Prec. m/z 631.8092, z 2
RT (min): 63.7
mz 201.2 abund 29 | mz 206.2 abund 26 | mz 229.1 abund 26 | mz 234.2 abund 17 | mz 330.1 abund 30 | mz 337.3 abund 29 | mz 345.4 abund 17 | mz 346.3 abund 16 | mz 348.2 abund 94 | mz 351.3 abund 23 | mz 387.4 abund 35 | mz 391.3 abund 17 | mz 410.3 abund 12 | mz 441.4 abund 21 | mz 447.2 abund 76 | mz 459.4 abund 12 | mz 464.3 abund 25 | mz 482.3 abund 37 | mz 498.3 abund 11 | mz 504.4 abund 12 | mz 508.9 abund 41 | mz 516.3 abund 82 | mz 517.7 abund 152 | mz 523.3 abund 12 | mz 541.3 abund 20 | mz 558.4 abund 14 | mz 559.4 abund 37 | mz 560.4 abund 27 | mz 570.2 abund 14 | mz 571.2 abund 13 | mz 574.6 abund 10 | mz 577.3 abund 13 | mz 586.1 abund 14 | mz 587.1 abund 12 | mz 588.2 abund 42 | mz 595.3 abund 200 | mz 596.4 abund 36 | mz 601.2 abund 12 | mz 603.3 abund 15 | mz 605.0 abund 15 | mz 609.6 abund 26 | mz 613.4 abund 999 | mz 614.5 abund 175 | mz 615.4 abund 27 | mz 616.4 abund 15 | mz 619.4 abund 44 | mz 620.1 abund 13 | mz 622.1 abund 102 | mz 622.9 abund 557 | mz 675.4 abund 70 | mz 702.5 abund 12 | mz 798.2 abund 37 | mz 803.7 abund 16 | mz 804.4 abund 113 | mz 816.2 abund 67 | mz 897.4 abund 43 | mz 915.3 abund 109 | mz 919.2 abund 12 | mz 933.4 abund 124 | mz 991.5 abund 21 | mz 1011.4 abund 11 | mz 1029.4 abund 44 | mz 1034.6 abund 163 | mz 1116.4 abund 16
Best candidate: DLTEEDIVNSK (almost certain, 99%)
PTMs: none
Calculated monoisotopic mass: 1261.6038 Da
Precursor error: +0.1 ppm
Matched intensity: 42%
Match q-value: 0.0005
Protein: Serine/threonine-protein phosphatase 2B catalytic subunit A2 (CMP2, P14747)
Protein positions: 300-310
Measured neutral mass: 1261.604 Da
Order not fixed by the main ion series: D1-L2, D6-I7, S10-K11
Fragment assignments: 201.2: a2, 229.1: b2, 348.2: y3, 447.2: y4, 517.7: y9^2, 588.2: b5, 622.9: precursor-H2O^2, 675.4: y6, 798.2: b7-H2O, 804.4: y7, 816.2: b7, 897.4: b8-H2O, 915.3: b8, 933.4: y8, 1029.4: b9, 1034.6: y9

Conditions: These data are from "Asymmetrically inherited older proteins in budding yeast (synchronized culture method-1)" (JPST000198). Taxonomy: Saccharomyces cerevisiae. Sample conditions: material: daughter cells; treatment: alpha-factor synchronization; time: one cell cycle after G1 release; fraction: fraction 1. Protease: trypsin. Tandem mass spectra were obtained on LTQ Orbitrap. Fragments were measured at unit resolution, so match them within 0.5 m/z.